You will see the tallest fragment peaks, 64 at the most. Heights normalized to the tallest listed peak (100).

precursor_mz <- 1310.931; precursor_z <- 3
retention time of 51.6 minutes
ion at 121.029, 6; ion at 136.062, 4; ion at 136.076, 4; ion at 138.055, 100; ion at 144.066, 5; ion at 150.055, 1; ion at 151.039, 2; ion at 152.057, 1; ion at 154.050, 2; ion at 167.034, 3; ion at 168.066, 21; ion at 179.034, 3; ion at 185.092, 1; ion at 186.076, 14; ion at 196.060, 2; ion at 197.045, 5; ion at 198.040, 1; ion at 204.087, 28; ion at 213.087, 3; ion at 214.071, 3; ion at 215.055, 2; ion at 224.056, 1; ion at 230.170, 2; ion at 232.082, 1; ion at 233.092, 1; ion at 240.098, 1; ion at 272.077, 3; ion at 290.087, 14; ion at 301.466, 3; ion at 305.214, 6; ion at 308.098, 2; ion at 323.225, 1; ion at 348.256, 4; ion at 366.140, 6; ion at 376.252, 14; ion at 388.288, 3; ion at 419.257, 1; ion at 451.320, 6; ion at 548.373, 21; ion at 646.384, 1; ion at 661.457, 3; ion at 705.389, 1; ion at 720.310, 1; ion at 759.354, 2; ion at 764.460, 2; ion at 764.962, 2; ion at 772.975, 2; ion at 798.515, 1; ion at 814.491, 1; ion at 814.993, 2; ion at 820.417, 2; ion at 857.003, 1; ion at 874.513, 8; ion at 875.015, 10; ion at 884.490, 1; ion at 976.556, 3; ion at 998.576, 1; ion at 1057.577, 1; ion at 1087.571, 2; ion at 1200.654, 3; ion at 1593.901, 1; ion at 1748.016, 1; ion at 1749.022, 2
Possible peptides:
  (+304.21)-NNLTHLPK(+304.21) with an N-glycan of about 2385 Da, composition not settled, taking the precursor as the M+1 isotope peak | fairly confident, 90%
Measured neutral mass: 3929.771 Da
Annotation:
138.06	oxonium HexNAc fragment
144.07	oxonium HexNAc fragment
168.07	oxonium HexNAc-2H2O
186.08	oxonium HexNAc-H2O
204.09	oxonium HexNAc
305.21	intact tag
366.14	oxonium HexHexNAc
419.26	b1
451.32	y1
548.37	y2
646.38	b3
661.46	y3
772.98	Y0(2+)
798.52	y4
874.51	Y1(2+)
875.02	Y1(2+) iso1
884.49	b5
1748.02	Y1

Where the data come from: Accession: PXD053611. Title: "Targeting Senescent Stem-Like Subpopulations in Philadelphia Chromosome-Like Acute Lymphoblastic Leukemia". The sample material stems from Mus musculus. Conditions of this sample: run type: fraction series; material: leukemia cells from xenograft; health: CRLF2-rearranged Ph-like B-cell acute lymphoblastic leukemia; treatment: ruxolitinib in vivo; extract: TiO2 phosphopeptide enrichment; mixed channels: ruxolitinib 0, 3, 7, 28, 56 days in two xenograft models; fraction: 14. The proteins were cleaved with trypsin. Fragment spectra were generated by HCD and measured on Q Exactive HF.